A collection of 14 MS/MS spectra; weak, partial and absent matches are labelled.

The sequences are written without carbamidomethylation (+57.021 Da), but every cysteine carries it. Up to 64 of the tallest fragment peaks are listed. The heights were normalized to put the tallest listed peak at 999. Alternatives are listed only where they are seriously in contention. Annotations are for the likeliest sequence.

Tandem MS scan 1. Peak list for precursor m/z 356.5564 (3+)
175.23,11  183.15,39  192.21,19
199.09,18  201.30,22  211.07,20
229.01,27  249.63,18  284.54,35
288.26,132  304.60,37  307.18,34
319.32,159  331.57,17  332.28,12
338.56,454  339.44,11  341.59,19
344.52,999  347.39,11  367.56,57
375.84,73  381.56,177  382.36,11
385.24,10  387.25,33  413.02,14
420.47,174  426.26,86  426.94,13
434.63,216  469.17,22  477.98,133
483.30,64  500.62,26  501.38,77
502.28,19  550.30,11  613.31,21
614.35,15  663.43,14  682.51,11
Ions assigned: no assignments
Best match: unknown

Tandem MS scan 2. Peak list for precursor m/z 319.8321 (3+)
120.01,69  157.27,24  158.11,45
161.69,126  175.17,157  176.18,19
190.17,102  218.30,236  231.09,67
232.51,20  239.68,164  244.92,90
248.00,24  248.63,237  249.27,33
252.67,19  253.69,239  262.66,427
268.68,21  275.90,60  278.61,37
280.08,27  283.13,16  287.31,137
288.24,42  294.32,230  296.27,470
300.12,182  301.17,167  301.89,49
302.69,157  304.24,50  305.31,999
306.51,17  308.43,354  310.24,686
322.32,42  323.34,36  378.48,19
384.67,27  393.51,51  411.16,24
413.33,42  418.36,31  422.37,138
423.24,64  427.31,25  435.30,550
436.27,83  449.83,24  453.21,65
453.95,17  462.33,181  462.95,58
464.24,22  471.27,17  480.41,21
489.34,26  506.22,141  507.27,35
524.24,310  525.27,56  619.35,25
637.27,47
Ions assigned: no assignments
Best match: unassigned

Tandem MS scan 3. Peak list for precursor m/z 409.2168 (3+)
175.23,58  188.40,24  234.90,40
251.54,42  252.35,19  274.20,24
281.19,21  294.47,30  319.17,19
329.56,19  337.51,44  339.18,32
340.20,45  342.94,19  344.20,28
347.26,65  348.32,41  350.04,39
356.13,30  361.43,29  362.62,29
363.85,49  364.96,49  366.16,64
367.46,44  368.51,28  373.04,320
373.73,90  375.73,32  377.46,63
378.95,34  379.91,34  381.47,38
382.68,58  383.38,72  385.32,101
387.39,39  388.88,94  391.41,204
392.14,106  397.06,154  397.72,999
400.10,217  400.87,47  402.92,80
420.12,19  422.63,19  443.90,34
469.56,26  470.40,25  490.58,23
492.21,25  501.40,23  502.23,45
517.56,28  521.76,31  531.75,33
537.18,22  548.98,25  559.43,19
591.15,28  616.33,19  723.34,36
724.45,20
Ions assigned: no assignments
Best match: no confident match

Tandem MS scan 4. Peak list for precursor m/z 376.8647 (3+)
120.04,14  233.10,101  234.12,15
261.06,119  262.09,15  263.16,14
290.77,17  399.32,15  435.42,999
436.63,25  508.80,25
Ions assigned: no assignments
Best match: not identified

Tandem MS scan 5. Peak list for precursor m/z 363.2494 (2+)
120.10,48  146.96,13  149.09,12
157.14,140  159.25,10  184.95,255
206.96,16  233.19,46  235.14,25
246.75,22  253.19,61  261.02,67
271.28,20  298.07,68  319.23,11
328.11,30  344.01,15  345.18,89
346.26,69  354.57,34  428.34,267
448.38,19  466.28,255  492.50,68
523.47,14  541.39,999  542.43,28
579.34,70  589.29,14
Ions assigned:
157.14,a2
184.95,b2
298.07,b3
428.34,y4
466.28,b5
541.39,y5
542.43,y5 isotope
579.34,b6
Best match: ALLPALK - 85%
Elemental formula: C35H64N8O8
Explained intensity: 75%

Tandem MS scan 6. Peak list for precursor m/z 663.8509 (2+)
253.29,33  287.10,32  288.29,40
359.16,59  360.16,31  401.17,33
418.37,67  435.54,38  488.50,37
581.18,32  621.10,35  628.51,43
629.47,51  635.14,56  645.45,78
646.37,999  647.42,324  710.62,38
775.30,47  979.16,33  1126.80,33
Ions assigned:
488.50,y4
628.51,y6-H2O
629.47,y6-NH3
646.37,y6
647.42,y6 isotope
775.30,y7
Best match: ISFGFEASDLLK - 80%

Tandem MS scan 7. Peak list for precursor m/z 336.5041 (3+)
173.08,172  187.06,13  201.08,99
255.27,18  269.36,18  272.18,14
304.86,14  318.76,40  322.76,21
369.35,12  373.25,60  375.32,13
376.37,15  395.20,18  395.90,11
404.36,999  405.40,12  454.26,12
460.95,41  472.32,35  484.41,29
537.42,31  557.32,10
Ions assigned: no assignments
Best match: not identified

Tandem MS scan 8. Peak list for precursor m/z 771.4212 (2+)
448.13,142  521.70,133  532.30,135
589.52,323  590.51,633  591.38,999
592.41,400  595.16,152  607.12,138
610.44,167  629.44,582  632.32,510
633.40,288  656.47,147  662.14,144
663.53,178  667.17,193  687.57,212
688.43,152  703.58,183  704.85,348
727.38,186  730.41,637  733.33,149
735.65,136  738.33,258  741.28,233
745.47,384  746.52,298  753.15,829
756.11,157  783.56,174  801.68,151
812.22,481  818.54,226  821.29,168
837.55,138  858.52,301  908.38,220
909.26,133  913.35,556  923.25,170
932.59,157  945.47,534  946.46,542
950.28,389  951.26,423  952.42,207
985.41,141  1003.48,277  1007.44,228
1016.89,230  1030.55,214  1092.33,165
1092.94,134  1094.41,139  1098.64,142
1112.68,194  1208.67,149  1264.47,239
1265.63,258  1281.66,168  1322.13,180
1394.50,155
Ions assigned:
532.30,y4
610.44,b6
629.44,y5
730.41,y6
741.28,b7
812.22,b8
913.35,b9
932.59,y8
985.41,y9-H2O
1003.48,y9
Best match: AIQLIAMATPEDLR - 90%
Elemental formula: C67H116N18O21S
Explained intensity: 19%

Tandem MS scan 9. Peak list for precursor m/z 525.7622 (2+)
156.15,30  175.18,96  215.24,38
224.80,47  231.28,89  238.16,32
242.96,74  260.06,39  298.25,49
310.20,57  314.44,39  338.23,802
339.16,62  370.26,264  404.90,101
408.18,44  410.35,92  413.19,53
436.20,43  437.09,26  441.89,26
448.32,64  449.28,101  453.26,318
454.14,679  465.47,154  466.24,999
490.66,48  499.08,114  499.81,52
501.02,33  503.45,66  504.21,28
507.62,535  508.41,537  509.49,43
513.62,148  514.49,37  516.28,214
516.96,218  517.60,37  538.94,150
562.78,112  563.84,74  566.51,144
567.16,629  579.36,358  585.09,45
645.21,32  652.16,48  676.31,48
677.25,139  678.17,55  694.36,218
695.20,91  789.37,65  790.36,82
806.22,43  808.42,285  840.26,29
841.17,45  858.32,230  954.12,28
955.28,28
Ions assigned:
175.18,y1
215.24,a2
338.23,y2
404.90,y6++
448.32,y3-H2O
449.28,y3-NH3
454.14,b4-H2O
466.24,y3
516.96,p-H2O++
579.36,y4
676.31,y5-H2O
694.36,y5
695.20,y5 isotope
790.36,y6-H2O
808.42,y6
Best match: ELNDLQYR - 98%
Elemental formula: C45H71N13O16
Explained intensity: 44%

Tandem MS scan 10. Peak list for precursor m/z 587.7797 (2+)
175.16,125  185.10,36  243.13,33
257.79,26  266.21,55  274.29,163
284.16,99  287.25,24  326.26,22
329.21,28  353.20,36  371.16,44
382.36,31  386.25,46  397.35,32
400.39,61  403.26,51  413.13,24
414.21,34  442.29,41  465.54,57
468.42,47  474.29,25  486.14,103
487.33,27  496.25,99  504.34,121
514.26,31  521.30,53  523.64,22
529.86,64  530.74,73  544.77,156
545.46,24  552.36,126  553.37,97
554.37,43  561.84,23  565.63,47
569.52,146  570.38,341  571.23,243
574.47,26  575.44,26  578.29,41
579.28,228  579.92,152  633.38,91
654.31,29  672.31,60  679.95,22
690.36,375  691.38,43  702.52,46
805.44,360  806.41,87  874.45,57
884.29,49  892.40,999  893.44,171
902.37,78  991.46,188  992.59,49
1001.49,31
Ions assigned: no assignments
Best match: unassigned

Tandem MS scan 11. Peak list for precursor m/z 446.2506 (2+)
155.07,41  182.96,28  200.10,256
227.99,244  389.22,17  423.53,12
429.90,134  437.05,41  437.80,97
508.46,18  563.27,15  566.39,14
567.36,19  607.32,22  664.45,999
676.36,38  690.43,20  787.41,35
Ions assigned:
200.10,a2
227.99,b2
607.32,y5
664.45,y6
Best match: NIGVDVFK - 85%
Elemental formula: C41H66N10O12
Explained intensity: 74%

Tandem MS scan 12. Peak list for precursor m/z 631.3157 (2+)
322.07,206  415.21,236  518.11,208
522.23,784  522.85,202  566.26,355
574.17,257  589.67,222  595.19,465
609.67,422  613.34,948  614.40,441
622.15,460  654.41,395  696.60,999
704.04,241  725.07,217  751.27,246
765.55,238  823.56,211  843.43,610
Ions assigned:
322.07,y2
566.26,b5
595.19,y5
622.15,p-H2O++
696.60,y6
843.43,y7
Best match: LSSMFTSSVFR - 90%
Elemental formula: C56H88N14O17S
Explained intensity: 37%

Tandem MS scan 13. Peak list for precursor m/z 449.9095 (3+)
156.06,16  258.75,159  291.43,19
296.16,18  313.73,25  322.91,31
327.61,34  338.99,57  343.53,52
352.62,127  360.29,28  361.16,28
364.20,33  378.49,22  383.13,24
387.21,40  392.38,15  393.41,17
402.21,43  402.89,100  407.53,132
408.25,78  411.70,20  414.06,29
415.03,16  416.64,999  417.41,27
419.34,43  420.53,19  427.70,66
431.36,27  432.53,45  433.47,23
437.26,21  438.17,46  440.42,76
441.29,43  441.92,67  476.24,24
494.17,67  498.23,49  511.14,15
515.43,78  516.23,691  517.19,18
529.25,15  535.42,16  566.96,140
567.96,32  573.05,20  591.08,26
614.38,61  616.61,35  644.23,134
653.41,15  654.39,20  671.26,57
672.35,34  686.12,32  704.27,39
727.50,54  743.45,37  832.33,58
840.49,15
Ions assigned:
258.75,y5++
352.62,b6++
416.64,b7++
427.70,y8++
494.17,b4
498.23,y5-H2O
516.23,y5
517.19,y5 isotope
644.23,y6
704.27,b6
832.33,b7
Best match: EHNIPLQPQGSK - 95%
Elemental formula: C58H94N18O19
Explained intensity: 54%

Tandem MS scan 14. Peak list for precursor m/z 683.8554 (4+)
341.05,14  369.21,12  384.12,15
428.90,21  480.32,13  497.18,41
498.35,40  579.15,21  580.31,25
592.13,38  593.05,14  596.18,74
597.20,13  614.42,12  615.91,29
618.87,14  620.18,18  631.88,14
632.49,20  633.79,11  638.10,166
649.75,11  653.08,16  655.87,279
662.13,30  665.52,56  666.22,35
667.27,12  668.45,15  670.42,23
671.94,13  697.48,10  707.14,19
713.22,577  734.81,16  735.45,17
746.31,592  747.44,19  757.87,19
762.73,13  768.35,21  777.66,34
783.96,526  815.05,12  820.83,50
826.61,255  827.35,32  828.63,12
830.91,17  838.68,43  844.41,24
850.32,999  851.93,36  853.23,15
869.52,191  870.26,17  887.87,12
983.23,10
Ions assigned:
497.18,b5
655.87,y17+++
713.22,y19+++
746.31,y20+++
768.35,b8
783.96,y21+++
820.83,y14++
826.61,y22+++
827.35,b16-H2O++
850.32,y23+++
869.52,y15++
Best match: ALAQLVGDARPGDFLFFHYSGHGTR - 98%
Elemental formula: C125H182N36O34
Explained intensity: 76%

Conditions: Taxon: Oryza sativa. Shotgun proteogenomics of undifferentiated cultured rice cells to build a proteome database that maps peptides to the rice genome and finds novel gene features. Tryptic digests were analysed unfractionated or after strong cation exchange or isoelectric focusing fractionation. Digested with trypsin. Note that the instrument was LTQ Orbitrap. Fragment tolerance: 0.5 m/z.